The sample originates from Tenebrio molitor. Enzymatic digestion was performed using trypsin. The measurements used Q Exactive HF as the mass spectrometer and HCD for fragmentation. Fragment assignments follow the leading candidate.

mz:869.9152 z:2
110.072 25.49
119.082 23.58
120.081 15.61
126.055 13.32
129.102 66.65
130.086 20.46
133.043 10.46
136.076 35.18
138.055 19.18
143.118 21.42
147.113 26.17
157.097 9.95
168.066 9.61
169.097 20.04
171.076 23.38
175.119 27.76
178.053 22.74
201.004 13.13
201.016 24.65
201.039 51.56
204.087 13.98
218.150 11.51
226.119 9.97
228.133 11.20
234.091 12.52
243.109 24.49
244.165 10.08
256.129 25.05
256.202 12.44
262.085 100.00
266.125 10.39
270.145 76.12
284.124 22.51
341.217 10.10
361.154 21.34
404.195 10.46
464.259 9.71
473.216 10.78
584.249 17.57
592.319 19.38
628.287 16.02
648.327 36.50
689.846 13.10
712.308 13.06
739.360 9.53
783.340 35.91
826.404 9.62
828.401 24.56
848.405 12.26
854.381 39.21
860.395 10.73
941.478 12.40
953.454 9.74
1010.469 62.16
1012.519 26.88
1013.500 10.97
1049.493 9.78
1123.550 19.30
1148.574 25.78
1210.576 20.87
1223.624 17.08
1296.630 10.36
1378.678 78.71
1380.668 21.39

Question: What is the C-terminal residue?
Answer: The residue is lysine (K).

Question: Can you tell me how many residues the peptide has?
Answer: Residue count: 16.

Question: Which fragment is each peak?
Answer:
  147.11 y1+ +K
  584.25 y4+ +NC(+57.02)Y
  712.31 y5+ +Q
  783.34 y6+ +A
  854.38 y7+ +A
  953.45 y8+ +V
  1010.47 y9+ +G
  1123.55 y10+ +I
  1210.58 y11+ +S
  1378.68 y13+ +PA
  689.85 y13++
  262.09 b2+ +TC(+57.02)
  361.15 b3+ +V
  129.10 y1-H2O+
  130.09 y1-NH3+
  234.09 a2+
  228.13 int GVA
  256.13 int PAS
  341.22 int IGVA
  133.04 imm. C(cam)
  136.08 imm. Y

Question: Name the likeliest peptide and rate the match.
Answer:
- TC(+57.02)VPASIGVAAQNC(+57.02)YK (0.99)

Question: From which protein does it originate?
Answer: Triosephosphate isomerase (tpi, Q8MPF2), residues 52 to 67.

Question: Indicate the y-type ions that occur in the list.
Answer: y1, y4, y5, y6, y7, y8, y9, y10, y11 and y13.